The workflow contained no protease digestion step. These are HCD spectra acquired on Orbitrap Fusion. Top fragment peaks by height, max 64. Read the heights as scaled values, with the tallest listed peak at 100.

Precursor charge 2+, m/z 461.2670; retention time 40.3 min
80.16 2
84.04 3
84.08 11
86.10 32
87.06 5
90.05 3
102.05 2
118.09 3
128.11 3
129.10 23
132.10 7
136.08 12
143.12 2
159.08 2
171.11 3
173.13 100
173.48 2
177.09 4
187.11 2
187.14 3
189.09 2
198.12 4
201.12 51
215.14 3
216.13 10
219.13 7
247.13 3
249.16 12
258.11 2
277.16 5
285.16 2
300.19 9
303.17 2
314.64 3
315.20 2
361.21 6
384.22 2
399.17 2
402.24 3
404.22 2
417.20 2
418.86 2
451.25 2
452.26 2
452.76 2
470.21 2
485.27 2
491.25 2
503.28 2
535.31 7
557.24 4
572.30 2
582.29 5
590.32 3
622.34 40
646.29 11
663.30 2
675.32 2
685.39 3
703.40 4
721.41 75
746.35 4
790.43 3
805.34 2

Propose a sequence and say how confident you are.
  SLVSKSTSL: strong
  SLSKSSISI: very weak

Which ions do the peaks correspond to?
84.08 imm K-NH3 | 86.10 imm L/I | 132.10 y1 | 173.13 a2 | 187.11 internal-VS | 189.09 internal-ST | 198.12 internal-SK-H2O | 201.12 b2 | 216.13 internal-SK | 219.13 y2 | 249.16 b5-H2O++ | 285.16 internal-SKS-H2O | 300.19 b3 | 303.17 internal-SKS | 315.20 internal-VSK | 361.21 y7++ | 402.24 internal-VSKS | 404.22 internal-SKST | 452.26 parent-H2O++ | 452.76 parent-NH3++ | 535.31 y5 | 622.34 y6 | 685.39 b7-H2O | 703.40 b7 | 721.41 y7 | 790.43 b8

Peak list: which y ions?
y1, y2, y5, y6 and y7.

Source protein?
CDKN2A-interacting protein (CDKN2AIP, Q9NXV6), residues 382 to 390.